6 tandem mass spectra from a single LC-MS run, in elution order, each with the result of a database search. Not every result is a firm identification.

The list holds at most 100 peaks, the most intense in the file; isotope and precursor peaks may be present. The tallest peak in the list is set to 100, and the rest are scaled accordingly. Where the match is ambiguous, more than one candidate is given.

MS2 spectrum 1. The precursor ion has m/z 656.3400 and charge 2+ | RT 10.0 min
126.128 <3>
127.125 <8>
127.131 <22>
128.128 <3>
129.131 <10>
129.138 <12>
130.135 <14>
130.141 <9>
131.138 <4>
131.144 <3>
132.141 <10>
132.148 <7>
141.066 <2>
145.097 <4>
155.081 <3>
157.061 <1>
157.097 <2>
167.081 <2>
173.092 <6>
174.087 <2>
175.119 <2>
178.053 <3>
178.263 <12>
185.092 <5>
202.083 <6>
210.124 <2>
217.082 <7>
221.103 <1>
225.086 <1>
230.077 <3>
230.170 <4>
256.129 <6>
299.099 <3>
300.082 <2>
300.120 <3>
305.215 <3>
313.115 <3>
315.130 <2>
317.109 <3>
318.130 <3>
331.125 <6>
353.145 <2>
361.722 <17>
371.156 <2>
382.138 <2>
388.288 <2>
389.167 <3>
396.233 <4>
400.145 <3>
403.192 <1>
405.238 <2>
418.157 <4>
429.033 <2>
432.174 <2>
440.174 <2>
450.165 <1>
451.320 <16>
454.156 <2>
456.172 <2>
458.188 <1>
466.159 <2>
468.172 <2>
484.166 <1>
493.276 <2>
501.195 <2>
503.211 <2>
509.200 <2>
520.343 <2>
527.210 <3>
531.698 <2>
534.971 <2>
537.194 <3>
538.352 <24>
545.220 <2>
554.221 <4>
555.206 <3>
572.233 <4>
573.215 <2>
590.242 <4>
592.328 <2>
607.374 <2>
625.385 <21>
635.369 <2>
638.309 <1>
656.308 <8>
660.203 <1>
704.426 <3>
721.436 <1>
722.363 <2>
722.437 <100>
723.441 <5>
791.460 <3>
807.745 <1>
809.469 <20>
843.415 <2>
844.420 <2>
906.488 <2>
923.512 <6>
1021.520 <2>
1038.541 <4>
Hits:
#1 ATTDNSPSSK(+304.21) - 99%
Intensity explained: 77%
Marked peaks:
126.128: tag reporter
127.125: tag reporter
127.131: tag reporter
128.128: tag reporter
129.131: tag reporter
129.138: tag reporter
130.135: tag reporter
130.141: tag reporter
131.138: tag reporter
131.144: tag reporter
132.141: tag reporter
132.148: tag reporter
145.097: a2+
155.081: b2-H2O+
157.097: int. SP-CO
167.081: int. SP-H2O
173.092: b2+
174.087: int. NS-CO
185.092: int. SP
202.083: int. NS
217.082: int. TD
230.077: int. DN
256.129: b3-H2O+
299.099: int. DNS-H2O
300.120: int. TTD-H2O
305.215: cleaved tag
313.115: int. TDN-H2O
317.109: int. DNS
318.130: int. TTD
331.125: int. TDN
371.156: b4-H2O+
389.167: b4+
396.233: y5-H2O++
405.238: y5++
418.157: int. TDNS
432.174: int. TTDN
451.320: y1+
503.211: b5+
520.343: y2-H2O+
538.352: y2+
572.233: b6-H2O+
573.215: b6-NH3+
590.242: b6+
607.374: y3-H2O+
625.385: y3+
704.426: y4-H2O+
722.437: y4+
723.441: y4+ iso1
791.460: y5-H2O+
809.469: y5+
906.488: y6-NH3+
923.512: y6+
1021.520: y7-NH3+
1038.541: y7+

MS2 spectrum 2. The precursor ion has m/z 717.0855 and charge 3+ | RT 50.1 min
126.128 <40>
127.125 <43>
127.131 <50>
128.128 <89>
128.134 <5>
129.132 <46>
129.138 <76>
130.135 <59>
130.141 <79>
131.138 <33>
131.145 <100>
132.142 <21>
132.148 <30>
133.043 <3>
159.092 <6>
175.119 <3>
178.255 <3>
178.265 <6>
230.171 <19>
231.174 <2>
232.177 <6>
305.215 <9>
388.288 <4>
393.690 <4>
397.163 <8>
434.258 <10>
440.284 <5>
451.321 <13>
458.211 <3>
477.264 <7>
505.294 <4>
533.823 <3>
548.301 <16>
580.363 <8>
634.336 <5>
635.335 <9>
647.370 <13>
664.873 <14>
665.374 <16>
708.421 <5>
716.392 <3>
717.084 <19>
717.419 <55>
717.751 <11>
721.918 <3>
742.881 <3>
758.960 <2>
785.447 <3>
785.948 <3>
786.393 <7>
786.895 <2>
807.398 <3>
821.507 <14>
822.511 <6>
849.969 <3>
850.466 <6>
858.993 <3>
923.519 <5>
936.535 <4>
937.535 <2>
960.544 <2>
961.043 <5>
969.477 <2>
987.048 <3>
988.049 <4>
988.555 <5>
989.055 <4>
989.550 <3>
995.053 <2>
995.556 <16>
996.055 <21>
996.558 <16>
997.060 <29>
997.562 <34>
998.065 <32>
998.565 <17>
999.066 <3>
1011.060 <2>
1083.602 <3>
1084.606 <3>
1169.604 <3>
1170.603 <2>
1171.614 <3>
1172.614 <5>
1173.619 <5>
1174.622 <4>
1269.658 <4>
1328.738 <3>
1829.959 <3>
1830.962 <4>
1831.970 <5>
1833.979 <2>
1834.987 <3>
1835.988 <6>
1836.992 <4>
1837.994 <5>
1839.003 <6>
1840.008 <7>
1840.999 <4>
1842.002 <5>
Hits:
#1 (+304.21)-EAEK(+304.21)FDLQEK(+304.21) - 99%
Intensity explained: 62%
Specificity: one end was not made by the enzyme
Marked peaks:
126.128: tag reporter
127.125: tag reporter
127.131: tag reporter
128.128: tag reporter
128.134: tag reporter
129.132: tag reporter
129.138: tag reporter
130.135: tag reporter
130.141: tag reporter
131.138: tag reporter
131.145: tag reporter
132.142: tag reporter
132.148: tag reporter
305.215: cleaved tag
434.258: b1+
451.321: y1+
505.294: b2+
533.823: b4++
580.363: y2+
634.336: b3+
664.873: b6++
665.374: b6++ iso1
708.421: y3+
717.084: precursor+++
785.447: b8++
785.948: b8++ iso1
821.507: y4+
822.511: y4+ iso1
849.969: b9++
936.535: y5+
937.535: y5+ iso1
1083.602: y6+
1084.606: y6+ iso1
1328.738: b6+

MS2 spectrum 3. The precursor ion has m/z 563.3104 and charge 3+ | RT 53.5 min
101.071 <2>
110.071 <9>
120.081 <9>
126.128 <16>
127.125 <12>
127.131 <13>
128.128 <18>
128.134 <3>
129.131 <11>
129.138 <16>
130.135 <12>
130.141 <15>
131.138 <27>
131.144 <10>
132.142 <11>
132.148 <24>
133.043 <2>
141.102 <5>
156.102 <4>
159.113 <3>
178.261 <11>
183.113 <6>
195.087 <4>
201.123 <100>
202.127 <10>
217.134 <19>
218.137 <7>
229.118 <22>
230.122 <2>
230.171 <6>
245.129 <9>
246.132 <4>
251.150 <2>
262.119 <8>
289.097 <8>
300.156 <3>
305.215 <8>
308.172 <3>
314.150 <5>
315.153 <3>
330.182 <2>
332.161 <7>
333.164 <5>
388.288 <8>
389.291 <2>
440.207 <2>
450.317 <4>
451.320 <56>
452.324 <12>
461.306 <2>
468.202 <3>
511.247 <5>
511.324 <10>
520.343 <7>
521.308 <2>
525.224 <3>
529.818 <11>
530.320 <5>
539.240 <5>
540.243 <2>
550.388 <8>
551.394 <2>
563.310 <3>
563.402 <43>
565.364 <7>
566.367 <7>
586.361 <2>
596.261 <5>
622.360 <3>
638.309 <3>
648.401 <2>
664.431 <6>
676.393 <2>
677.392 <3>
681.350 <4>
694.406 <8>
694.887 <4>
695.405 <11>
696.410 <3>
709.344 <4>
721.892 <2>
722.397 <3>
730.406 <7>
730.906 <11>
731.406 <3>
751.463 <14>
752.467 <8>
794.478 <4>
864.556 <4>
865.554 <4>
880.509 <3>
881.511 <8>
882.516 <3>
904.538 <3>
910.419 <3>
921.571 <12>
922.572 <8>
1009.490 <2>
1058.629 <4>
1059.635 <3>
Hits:
#1 DLAGC(+57.02)IHGLSNVK(+304.21) - 99%
Intensity explained: 66%
Marked peaks:
110.071: imm(H)
126.128: tag reporter
127.125: tag reporter
127.131: tag reporter
128.128: tag reporter
128.134: tag reporter
129.131: tag reporter
129.138: tag reporter
130.135: tag reporter
130.141: tag reporter
131.138: tag reporter
131.144: tag reporter
132.142: tag reporter
132.148: tag reporter
133.043: imm(C(cam))
195.087: int. HG
201.123: a2+
202.127: a2+ iso1
229.118: b2+
230.122: b2+ iso1
251.150: int. IH
289.097: int. AGC(+57.02)
300.156: b3+
305.215: cleaved tag
308.172: int. IHG
451.320: y1+
452.324: y1+ iso1
468.202: int. GC(+57.02)IH
521.308: y7-NH3++
529.818: y7++
530.320: y7++ iso1
550.388: y2+
551.394: y2+ iso1
563.310: precursor+++
586.361: y8++
664.431: y3+
694.887: y10++
721.892: y11-NH3++
722.397: y11-NH3++ iso1
730.406: y11++
730.906: y11++ iso1
731.406: y11++ iso2
751.463: y4+
752.467: y4+ iso1
864.556: y5+
865.554: y5+ iso1
904.538: y6-NH3+
921.571: y6+
922.572: y6+ iso1
1058.629: y7+
1059.635: y7+ iso1

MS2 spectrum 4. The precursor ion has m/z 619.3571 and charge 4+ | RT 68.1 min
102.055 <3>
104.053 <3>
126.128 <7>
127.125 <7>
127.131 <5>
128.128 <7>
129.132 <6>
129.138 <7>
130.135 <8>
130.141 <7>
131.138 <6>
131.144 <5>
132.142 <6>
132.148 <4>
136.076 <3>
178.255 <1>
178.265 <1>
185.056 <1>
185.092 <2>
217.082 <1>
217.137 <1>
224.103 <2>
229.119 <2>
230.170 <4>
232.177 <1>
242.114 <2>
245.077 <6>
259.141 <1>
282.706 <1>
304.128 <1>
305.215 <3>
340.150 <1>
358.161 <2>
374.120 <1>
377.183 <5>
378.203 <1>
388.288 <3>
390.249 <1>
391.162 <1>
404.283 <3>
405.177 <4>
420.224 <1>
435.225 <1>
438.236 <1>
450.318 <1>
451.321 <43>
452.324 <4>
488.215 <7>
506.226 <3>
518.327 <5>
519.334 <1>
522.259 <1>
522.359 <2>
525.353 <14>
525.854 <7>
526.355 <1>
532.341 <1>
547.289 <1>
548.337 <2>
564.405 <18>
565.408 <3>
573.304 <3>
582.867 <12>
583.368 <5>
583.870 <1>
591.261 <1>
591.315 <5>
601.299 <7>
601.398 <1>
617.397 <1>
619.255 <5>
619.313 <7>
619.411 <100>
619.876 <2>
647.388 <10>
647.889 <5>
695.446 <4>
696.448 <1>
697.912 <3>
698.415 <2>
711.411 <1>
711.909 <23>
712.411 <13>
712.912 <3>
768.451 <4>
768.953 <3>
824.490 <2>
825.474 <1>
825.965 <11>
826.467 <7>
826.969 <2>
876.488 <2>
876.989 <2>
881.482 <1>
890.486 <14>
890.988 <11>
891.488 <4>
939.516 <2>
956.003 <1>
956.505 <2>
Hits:
#1 (+304.21)-VNVK(+304.21)N(+0.98)EEIDEMIK(+304.21) - 99%
Intensity explained: 64%
Marked peaks:
102.055: imm(E)
104.053: imm(M)
126.128: tag reporter
127.125: tag reporter
127.131: tag reporter
128.128: tag reporter
129.132: tag reporter
129.138: tag reporter
130.135: tag reporter
130.141: tag reporter
131.138: tag reporter
131.144: tag reporter
132.142: tag reporter
132.148: tag reporter
217.082: int. N(+0.98)E-CO
229.119: int. ID
245.077: int. N(+0.98)E
282.706: y2++
305.215: cleaved tag
340.150: int. EID-H2O
358.161: int. EID
374.120: int. N(+0.98)EE
404.283: b1+
451.321: y1+
452.324: y1+ iso1
518.327: b2+
519.334: b2+ iso1
525.353: b4++
525.854: b4++ iso1
526.355: b4++ iso2
548.337: int. K(+304.21)N(+0.98)
564.405: y2+
565.408: y2+ iso1
582.867: b5++
583.368: b5++ iso1
583.870: b5++ iso2
617.397: b3+
647.388: b6++
647.889: b6++ iso1
695.446: y3+
696.448: y3+ iso1
711.909: b7++
712.411: b7++ iso1
712.912: b7++ iso2
768.451: b8++
768.953: b8++ iso1
824.490: y4+
825.474: precursor+++
825.965: b9++
826.467: b9++ iso1
826.969: b9++ iso2
881.482: b10-H2O++
890.486: b10++
890.988: b10++ iso1
891.488: b10++ iso2
939.516: y5+
956.003: b11++
956.505: b11++ iso1

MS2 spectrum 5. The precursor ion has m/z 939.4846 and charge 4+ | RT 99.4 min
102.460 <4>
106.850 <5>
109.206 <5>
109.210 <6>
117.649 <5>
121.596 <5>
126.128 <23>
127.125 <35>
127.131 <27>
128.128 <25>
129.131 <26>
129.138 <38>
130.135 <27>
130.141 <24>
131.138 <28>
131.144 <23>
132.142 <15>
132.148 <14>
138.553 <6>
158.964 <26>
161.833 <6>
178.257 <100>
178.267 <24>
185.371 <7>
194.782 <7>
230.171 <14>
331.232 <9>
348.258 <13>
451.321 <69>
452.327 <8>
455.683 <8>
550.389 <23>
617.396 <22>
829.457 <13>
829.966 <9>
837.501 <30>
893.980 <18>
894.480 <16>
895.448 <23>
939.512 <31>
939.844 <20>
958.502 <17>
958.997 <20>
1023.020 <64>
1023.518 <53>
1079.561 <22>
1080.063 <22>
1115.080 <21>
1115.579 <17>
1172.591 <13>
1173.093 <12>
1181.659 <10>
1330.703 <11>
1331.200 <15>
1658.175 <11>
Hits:
#1 (+304.21)-LAQPVW(+31.99)RPPEFEEELADC(+57.02)TAELGETVK(+304.21) - 35%
Marked peaks:
126.128: tag reporter
127.125: tag reporter
127.131: tag reporter
128.128: tag reporter
129.131: tag reporter
129.138: tag reporter
130.135: tag reporter
130.141: tag reporter
131.138: tag reporter
131.144: tag reporter
132.142: tag reporter
132.148: tag reporter
451.321: y1+
452.327: y1+ iso1
550.389: y2+
617.396: b3+
829.457: b11++
829.966: b11++ iso1
837.501: y5+
893.980: b12++
894.480: b12++ iso1
958.502: b13++
958.997: b13++ iso1
1023.020: b14++
1023.518: b14++ iso1
1079.561: b15++
1080.063: b15++ iso1
1115.080: b16++
1115.579: b16++ iso1
1172.591: b17++
1173.093: b17++ iso1

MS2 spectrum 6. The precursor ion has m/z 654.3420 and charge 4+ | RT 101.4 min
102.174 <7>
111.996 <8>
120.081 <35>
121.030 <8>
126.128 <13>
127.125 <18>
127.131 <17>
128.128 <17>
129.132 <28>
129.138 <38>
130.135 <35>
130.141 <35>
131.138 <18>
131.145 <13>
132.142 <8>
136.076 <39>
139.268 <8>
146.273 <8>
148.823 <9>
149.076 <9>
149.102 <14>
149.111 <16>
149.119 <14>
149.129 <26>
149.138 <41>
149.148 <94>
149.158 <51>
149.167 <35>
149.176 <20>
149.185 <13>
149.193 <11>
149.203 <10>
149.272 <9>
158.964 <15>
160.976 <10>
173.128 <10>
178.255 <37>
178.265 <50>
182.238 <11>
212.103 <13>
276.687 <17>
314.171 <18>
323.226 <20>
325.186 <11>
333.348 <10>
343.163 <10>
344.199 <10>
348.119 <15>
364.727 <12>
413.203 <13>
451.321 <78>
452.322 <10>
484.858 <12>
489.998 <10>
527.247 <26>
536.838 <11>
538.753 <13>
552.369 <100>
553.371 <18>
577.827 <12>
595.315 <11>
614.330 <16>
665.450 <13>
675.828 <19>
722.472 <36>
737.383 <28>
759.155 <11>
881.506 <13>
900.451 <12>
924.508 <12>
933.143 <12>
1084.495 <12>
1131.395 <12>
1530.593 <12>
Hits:
#1 NPLSDPLYDC(+57.02)IFTVEGAGLTK(+304.21) - 90%
Intensity explained: 45%
Marked peaks:
120.081: imm(F)
126.128: tag reporter
127.125: tag reporter
127.131: tag reporter
128.128: tag reporter
129.132: tag reporter
129.138: tag reporter
130.135: tag reporter
130.141: tag reporter
131.138: tag reporter
131.145: tag reporter
132.142: tag reporter
136.076: imm(Y)
212.103: b2+
276.687: y2++
325.186: b3+
413.203: int. PLSD
451.321: y1+
452.322: y1+ iso1
527.247: b5+
552.369: y2+
553.371: y2+ iso1
665.450: y3+
722.472: y4+
737.383: b7+
900.451: b8+

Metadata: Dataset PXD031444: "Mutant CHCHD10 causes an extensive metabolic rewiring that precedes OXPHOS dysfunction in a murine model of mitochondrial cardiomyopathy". The biological material was derived from Mus musculus. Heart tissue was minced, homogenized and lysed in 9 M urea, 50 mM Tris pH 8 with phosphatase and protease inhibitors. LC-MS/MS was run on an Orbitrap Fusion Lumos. Cleaved with trypsin. The mass spectrometer used was Orbitrap Fusion Lumos, with HCD as the fragmentation method.